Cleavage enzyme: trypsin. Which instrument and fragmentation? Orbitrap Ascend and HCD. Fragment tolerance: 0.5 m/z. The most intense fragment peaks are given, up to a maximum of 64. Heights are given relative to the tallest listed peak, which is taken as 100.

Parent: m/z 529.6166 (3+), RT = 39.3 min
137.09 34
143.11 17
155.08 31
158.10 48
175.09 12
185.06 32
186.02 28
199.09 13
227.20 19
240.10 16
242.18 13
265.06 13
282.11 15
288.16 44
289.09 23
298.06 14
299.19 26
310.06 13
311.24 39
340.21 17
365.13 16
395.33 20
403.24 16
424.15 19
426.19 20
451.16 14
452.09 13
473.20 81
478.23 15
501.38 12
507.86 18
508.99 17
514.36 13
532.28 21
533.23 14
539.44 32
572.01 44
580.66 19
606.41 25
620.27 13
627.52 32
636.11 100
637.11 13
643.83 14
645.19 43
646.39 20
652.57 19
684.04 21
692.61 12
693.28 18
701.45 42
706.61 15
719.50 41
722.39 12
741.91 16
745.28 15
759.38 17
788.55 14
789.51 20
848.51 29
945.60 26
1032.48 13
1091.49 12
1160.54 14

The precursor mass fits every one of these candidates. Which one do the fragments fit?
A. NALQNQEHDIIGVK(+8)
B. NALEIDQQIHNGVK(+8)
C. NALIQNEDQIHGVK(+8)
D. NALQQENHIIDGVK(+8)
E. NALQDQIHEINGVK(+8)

D, sequence NALQQENHIIDGVK(+8). Matched b and y ions stand at 12 for A, 8 for B, 6 for C, 16 for D and 8 for E.

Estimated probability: 0.99
Assigned peaks:
158.10,a2
645.19,y11(2+)
701.45,y12(2+)
311.24,y3
137.09,y1-18
539.44,y5
155.08,y1
299.19,b3
426.19,y4
789.51,y7
395.33,y7(2+)
282.11,b3-17
1160.54,y10
1032.48,y9